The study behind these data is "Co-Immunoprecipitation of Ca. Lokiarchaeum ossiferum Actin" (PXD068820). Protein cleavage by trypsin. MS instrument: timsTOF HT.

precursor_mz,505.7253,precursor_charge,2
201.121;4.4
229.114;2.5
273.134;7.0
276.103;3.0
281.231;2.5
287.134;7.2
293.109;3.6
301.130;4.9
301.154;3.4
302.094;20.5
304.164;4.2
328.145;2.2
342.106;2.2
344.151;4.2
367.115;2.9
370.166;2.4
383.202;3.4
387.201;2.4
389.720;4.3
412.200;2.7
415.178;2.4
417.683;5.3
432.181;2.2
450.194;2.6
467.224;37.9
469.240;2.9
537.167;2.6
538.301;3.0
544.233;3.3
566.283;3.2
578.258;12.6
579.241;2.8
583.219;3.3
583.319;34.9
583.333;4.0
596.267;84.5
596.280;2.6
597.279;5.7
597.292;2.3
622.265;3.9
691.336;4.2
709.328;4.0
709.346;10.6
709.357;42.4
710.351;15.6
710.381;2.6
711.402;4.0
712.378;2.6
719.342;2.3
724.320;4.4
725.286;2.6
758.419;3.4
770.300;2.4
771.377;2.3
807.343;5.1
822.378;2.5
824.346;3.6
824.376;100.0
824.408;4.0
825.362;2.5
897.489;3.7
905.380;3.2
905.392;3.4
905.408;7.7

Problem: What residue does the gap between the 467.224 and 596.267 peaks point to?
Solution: A residue mass of 129.043, that of glutamate (E), matches the observed gap of 129.043.

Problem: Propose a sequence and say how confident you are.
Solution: DADIEYER
Posterior probability: 99%

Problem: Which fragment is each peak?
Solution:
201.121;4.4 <unassigned>
229.114;2.5 <unassigned>
273.134;7.0 <unassigned>
276.103;3.0 <unassigned>
281.231;2.5 <unassigned>
287.134;7.2 <y2-17>
293.109;3.6 <unassigned>
301.130;4.9 <unassigned>
301.154;3.4 <unassigned>
302.094;20.5 <b3>
304.164;4.2 <y2>
328.145;2.2 <unassigned>
342.106;2.2 <unassigned>
344.151;4.2 <unassigned>
367.115;2.9 <unassigned>
370.166;2.4 <unassigned>
383.202;3.4 <unassigned>
387.201;2.4 <unassigned>
389.720;4.3 <unassigned>
412.200;2.7 <unassigned>
415.178;2.4 <b4>
417.683;5.3 <unassigned>
432.181;2.2 <unassigned>
450.194;2.6 <y3-17>
467.224;37.9 <y3>
469.240;2.9 <unassigned>
537.167;2.6 <unassigned>
538.301;3.0 <unassigned>
544.233;3.3 <b5>
566.283;3.2 <unassigned>
578.258;12.6 <y4-18>
579.241;2.8 <y4-17>
583.219;3.3 <unassigned>
583.319;34.9 <unassigned>
583.333;4.0 <unassigned>
596.267;84.5 <y4>
596.280;2.6 <unassigned>
597.279;5.7 <unassigned>
597.292;2.3 <unassigned>
622.265;3.9 <unassigned>
691.336;4.2 <y5-18>
709.328;4.0 <unassigned>
709.346;10.6 <y5>
709.357;42.4 <unassigned>
710.351;15.6 <unassigned>
710.381;2.6 <unassigned>
711.402;4.0 <unassigned>
712.378;2.6 <unassigned>
719.342;2.3 <unassigned>
724.320;4.4 <unassigned>
725.286;2.6 <unassigned>
758.419;3.4 <unassigned>
770.300;2.4 <unassigned>
771.377;2.3 <unassigned>
807.343;5.1 <y6-17>
822.378;2.5 <unassigned>
824.346;3.6 <unassigned>
824.376;100.0 <y6>
824.408;4.0 <unassigned>
825.362;2.5 <unassigned>
897.489;3.7 <unassigned>
905.380;3.2 <unassigned>
905.392;3.4 <unassigned>
905.408;7.7 <unassigned>

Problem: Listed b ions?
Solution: b3, b4 and b5.

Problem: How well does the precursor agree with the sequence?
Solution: That is an error of +0.8 ppm, since the calculated m/z is 505.7249.

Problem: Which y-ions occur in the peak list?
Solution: y2, y3, y4, y5 and y6.